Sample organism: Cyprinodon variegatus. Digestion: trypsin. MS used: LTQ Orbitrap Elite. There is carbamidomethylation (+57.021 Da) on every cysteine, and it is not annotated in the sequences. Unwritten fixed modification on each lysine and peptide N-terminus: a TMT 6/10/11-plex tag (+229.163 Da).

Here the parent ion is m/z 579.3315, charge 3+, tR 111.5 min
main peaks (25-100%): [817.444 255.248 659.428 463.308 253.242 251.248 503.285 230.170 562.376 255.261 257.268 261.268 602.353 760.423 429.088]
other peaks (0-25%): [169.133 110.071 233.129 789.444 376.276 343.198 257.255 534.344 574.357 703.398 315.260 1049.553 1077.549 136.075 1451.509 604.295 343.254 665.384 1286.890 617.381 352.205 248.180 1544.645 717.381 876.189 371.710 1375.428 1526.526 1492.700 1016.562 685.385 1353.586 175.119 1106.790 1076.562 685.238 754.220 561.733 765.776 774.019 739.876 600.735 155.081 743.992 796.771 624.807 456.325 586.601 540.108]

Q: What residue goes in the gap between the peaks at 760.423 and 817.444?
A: Delta = 57.021; match: glycine (G) (residue mass 57.021).

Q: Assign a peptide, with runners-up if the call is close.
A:
- ICVTGGPYPVSK (0.99)

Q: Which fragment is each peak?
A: 136.075 is imm. Y, 155.081 is int(GP), 230.170 is intact tag, 315.260 is a1+, 343.254 is b1+, 376.276 is y1+, 463.308 is y2+, 503.285 is b2+, 562.376 is y3+, 574.357 is a3+, 602.353 is b3+, 659.428 is y4+, 685.385 is b4-H2O+, 703.398 is b4+, 760.423 is b5+, 789.444 is a6+, 817.444 is b6+, 1016.562 is y8-NH3+

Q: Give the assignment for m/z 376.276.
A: The peak at m/z 376.276 is y1+: the last residue (K), charge 1+.

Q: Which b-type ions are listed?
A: b1, b2, b3, b4, b5 and b6.

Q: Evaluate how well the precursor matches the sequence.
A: Theoretical m/z 579.3321; mass error -1.0 ppm.

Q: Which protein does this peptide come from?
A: Retinol dehydrogenase 7-like (A0A3Q2CP54), residues 169 to 180.